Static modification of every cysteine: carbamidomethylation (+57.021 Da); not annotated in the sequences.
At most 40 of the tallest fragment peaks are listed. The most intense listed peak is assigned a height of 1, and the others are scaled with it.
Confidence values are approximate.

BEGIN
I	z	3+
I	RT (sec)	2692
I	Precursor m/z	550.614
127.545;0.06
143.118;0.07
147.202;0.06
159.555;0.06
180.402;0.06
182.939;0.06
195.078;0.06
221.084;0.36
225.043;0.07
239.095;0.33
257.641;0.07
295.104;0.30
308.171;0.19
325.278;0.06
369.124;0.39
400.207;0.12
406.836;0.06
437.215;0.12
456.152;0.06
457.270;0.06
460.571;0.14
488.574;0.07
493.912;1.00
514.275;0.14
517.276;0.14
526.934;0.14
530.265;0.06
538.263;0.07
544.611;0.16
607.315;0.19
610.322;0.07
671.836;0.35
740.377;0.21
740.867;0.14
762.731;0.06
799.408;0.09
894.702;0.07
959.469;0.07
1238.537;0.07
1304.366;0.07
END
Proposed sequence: AVHETIAEGK[Succinyl]HTTR (good)
Mods: succinylation on K10
Molecular formula: C69H112N22O25
Theoretical neutral mass: 1648.8169 Da
Matched intensity: 46%
Bond coverage: 7 of 13
Neutral mass: 1648.820 Da
Fragment annotation: a2 at 143.118, y4++ at 257.641, b3 at 308.171, y6++ at 400.207, b4 at 437.215, y12+++ at 493.912, y4 at 514.275, y13+++ at 526.934, b5 at 538.263, parent-H2O+++ at 544.611, y10++ at 607.315, y11++ at 671.836, y6 at 799.408

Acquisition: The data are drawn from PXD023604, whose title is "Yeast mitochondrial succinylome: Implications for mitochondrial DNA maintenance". Sampled organism(s): Saccharomyces cerevisiae. Conditions of this sample: material: mitochondria (mitoplasts); genotype: wild type; extract: anti-succinyllysine enrichment. Digestion was done with trypsin. Fragmentation: HCD; instrument: LTQ Orbitrap Elite.